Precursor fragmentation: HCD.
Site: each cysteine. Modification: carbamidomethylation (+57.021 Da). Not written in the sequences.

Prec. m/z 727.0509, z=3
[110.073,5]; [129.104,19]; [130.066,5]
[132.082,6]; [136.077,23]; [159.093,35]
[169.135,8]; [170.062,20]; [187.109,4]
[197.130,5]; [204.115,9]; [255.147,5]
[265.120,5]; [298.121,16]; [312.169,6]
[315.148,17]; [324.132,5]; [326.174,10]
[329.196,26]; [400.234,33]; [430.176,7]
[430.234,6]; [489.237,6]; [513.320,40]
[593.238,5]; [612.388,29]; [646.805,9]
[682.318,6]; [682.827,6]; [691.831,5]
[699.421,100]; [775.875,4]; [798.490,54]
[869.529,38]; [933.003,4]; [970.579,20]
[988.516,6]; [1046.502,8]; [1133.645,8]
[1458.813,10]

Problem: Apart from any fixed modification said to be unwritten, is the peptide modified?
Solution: Negative.

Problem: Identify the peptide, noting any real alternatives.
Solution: WQDYKPVEYTAVSVLAGPR, almost certain

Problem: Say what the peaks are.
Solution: 136.077 = immonium Y, 159.093 = immonium W, 169.135 = int. PV-CO, 187.109 = int. VS, 197.130 = int. PV, 255.147 = y2-NH3, 265.120 = int. YT, 298.121 = b2-NH3, 312.169 = y3-NH3, 315.148 = b2, 326.174 = int. PVE, 329.196 = y3, 400.234 = y4, 430.176 = b3, 489.237 = int. PVEY, 513.320 = y5, 593.238 = b4, 612.388 = y6, 646.805 = b10-H2O++, 699.421 = y7, 775.875 = b13-NH3++, 798.490 = y8, 869.529 = y9, 933.003 = y17++, 970.579 = y10, 988.516 = y18-NH3++, 1046.502 = b8, 1133.645 = y11, 1458.813 = y14